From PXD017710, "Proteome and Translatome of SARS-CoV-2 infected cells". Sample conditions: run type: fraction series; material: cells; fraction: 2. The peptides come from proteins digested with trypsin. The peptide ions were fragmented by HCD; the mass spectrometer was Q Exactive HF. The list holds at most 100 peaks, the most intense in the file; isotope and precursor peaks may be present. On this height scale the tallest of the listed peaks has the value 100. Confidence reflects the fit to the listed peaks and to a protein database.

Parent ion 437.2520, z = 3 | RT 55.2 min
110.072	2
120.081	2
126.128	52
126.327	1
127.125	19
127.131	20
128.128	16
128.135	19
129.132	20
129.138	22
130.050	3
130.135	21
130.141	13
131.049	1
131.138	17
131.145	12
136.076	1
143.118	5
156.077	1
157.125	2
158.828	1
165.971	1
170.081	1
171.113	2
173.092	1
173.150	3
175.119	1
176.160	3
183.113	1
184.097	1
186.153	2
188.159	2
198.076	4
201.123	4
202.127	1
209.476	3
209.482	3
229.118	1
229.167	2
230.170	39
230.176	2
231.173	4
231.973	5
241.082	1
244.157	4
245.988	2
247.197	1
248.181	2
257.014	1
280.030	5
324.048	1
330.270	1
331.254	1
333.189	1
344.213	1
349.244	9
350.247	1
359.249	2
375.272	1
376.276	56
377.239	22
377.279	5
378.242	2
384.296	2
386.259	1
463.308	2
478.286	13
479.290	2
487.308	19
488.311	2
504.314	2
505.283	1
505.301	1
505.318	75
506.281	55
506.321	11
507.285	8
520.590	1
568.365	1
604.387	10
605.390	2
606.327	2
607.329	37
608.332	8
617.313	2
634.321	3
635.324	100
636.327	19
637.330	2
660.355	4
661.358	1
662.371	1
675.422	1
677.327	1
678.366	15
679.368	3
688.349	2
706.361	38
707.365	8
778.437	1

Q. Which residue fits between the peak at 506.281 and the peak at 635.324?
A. They sit 129.043 apart, and that matches glutamate (E) (residue mass 129.043).

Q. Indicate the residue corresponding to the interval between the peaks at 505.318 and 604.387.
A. For a gap of 99.069, the match is valine (V), with residue mass 99.068.

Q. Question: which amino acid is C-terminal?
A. K = lysine.

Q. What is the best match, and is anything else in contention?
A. [+229.1629]-FEEAVEK[+229.1629], 0.99

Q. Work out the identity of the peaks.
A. 635.324 (b3); 505.318 (y2); 376.276 (y1); 506.281 (b2); 126.128 (tag reporter); 230.170 (tag ion); 706.361 (b4); 607.329 (a3); 377.239 (b1); 129.138 (tag reporter); 130.135 (tag reporter); 127.131 (tag reporter); 129.132 (tag reporter); 636.327 (b3 isotope); 127.125 (tag reporter); 128.135 (tag reporter); 487.308 (y2-H2O); 131.138 (tag reporter); 128.128 (tag reporter); 678.366 (a4); 478.286 (a2); 130.141 (tag reporter); 131.145 (tag reporter); 506.321 (y2 isotope); 604.387 (y3); 349.244 (a1); 707.365 (b4 isotope); 507.285 (b2 isotope); 608.332 (a3 isotope); 143.118 (int. AV-CO); 377.279 (y1 isotope); 244.157 (y2-H2O(2+)); 201.123 (int. VE-CO); 231.173 (tag ion isotope); 679.368 (a4 isotope); 479.290 (a2 isotope); 688.349 (b4-H2O); 617.313 (b3-H2O); 120.081 (imm F); 359.249 (y1-NH3); 378.242 (b1 isotope); 488.311 (y2-H2O isotope); 605.390 (y3 isotope); 637.330 (b3 2nd isotope); 171.113 (int. AV); 229.118 (int. VE); 675.422 (y4); 202.127 (int. VE-CO isotope); 350.247 (a1 isotope)

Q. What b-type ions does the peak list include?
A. b1, b2, b3 and b4.

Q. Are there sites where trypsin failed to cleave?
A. No.

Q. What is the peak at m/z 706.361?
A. The peak at m/z 706.361 is assigned to b4, which represents the first 4 residues (FEEA), charge 1+.